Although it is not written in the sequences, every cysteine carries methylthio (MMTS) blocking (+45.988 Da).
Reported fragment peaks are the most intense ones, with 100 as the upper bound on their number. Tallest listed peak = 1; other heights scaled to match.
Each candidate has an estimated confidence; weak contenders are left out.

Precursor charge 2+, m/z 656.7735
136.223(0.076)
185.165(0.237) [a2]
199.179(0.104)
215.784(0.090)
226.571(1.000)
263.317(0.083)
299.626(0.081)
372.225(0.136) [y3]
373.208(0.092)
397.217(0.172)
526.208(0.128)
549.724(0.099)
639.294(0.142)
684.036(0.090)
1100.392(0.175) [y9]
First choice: VISDCECVPQK (tentative, 60%)

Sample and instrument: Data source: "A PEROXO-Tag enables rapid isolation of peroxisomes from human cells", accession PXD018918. The sample was sourced from Homo sapiens. Experimental condition: strain: HEK293T; material: whole-cell lysate; extract: none (whole-cell digest); pool: Control-PEROXO and HA-PEROXO cells combined, high pH fractionated. Proteolysis: trypsin. Mass spectrometer: Q Exactive HF-X.